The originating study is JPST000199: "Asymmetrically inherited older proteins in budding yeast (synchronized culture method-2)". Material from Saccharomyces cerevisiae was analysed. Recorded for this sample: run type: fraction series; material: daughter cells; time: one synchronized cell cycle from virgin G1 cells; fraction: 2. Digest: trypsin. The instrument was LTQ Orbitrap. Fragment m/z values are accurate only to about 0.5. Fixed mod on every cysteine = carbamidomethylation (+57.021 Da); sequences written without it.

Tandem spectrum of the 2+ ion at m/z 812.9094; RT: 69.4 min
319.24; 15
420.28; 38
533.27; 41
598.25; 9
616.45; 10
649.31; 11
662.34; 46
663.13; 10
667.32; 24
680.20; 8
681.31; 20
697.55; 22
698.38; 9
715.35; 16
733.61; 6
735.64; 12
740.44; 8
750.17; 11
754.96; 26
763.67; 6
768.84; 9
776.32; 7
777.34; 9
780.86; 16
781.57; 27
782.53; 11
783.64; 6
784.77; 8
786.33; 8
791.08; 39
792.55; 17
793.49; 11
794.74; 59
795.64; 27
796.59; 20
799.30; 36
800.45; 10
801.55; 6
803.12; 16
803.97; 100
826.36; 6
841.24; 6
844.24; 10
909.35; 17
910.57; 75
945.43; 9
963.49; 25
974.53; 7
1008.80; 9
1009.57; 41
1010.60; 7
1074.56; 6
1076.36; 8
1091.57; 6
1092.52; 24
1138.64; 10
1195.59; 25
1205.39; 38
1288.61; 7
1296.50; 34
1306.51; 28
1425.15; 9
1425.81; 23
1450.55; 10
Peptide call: AQETGEVELEITGSR[Label:13C(6)] (99%)
Theoretical neutral mass: 1623.8047 Da
Error: -0.3 ppm
Backbone bonds with an ion: 8 of 14
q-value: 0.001
Residues the ladder does not order: L9-R15
Explained peaks:
781.57,y7
910.57,y8
1009.57,y9
1138.64,y10
1195.59,y11
1296.50,y12
1425.81,y13
777.34,y14^2
616.45,b6
715.35,b7
844.24,b8
763.67,y7-H2O
598.25,b6-H2O
826.36,b8-H2O
803.97,precursor-H2O^2
782.53,y7 isotope
1010.60,y9 isotope